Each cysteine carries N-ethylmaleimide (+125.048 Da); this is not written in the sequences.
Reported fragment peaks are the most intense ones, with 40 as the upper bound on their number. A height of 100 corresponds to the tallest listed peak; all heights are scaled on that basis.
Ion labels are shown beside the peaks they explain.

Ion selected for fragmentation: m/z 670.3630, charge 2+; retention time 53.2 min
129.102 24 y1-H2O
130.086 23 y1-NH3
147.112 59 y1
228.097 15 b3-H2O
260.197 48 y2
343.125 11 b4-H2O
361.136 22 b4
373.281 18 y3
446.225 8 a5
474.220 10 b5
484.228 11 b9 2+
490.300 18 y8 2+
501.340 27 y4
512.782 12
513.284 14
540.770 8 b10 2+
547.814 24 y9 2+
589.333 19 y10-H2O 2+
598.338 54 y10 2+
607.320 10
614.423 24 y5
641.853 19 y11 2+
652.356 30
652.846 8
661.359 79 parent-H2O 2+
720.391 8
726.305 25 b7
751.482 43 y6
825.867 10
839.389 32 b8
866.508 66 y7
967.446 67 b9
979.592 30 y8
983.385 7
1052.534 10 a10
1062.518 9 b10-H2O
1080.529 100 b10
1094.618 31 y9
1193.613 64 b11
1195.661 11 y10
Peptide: GSTDLDHIQIIK (confidence 0.99)
Modified residues: none
Theoretical neutral mass: 1338.7143 Da
Precursor mass error: -2.1 ppm
Matched intensity: 91%
Cleavages seen: 11 of 11
Observed mass: 1338.711 Da
Residues whose order the peaks leave open: none

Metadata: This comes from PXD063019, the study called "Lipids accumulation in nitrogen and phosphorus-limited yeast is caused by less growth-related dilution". Organisms in this study: Yarrowia lipolytica and Rhodotorula toruloides. Conditions of this sample: strain: IFO0880; material: cells; method: label-free data-dependent acquisition, Orbitrap Fusion Lumos. Enzymatic digestion was performed using trypsin. Ion dissociation was performed by HCD.